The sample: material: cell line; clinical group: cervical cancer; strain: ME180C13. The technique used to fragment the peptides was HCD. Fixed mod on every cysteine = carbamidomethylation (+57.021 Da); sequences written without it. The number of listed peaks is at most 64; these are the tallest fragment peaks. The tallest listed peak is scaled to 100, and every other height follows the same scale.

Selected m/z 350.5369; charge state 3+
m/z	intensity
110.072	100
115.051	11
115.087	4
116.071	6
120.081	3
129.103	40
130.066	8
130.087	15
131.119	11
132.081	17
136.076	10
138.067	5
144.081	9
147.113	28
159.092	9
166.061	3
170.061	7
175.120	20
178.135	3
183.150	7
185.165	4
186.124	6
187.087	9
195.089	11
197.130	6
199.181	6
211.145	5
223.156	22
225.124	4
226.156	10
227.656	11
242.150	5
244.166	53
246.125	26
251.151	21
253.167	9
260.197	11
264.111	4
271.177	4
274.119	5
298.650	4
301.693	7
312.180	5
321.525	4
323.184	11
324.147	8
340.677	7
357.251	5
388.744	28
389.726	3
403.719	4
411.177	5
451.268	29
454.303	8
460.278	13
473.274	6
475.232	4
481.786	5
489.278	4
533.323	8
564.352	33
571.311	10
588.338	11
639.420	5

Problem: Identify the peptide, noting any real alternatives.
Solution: {"SWHGKPLPK": "confident, 99%"}

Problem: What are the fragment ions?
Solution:
mz,ion
110.072,immonium H
129.103,y(1)-H2O
130.087,y(1)-NH3
147.113,y(1)
159.092,immonium W
183.150,internal PL-CO
186.124,internal GK
195.089,internal HG
211.145,internal PL
226.156,y(2)-H2O
227.656,y(4) 2+
244.166,y(2)
246.125,a(2)
274.119,b(2)
298.650,b(5) 2+
321.525,y(8) 3+
323.184,internal HGK
324.147,internal WH
357.251,y(3)
388.744,y(7) 2+
403.719,b(7) 2+
411.177,b(3)
454.303,y(4)
473.274,y(8)-NH3 2+
481.786,y(8) 2+
639.420,y(6)